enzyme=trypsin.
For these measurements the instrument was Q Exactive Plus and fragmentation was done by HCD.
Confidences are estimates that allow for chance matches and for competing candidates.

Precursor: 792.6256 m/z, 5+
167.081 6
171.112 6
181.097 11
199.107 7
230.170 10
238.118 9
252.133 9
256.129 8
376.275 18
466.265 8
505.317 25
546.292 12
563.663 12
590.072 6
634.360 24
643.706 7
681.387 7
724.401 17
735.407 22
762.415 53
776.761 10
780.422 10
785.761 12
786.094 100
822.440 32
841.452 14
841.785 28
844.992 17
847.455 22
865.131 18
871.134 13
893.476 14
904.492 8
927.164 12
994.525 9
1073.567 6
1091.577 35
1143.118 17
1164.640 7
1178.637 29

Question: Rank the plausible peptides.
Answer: [TMT6plex]-DNK[TMT6plex]DTVAEK[TMT6plex]PAANENAPSAVSAPTASTEEK[TMT6plex]
Estimated probability: 99%

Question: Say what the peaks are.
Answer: b16(3+) at 786.094, b15(3+) at 762.415, y8 at 1091.577, y5 at 822.440, b16(2+) at 1178.637, y2 at 505.317, y3 at 634.360, y4 at 735.407, b18(3+) at 847.455, y1 at 376.275, b9(2+) at 844.992, b14(3+) at 724.401, b15(2+) at 1143.118, y6 at 893.476, b19(3+) at 871.134, b9(3+) at 563.663, y8(2+) at 546.292, internal PT-H2O at 181.097, intact tag at 230.170, y7 at 994.525, internal APS-H2O at 238.118, b4(2+) at 466.265, internal APS at 256.129, b13(3+) at 681.387, internal PT at 199.107, y8-H2O at 1073.567, internal VA at 171.112

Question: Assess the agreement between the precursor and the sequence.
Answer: Calculated m/z 792.6261 implies an error of -0.7 ppm.

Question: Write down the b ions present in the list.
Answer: b4, b9, b13, b14, b15, b16, b18 and b19.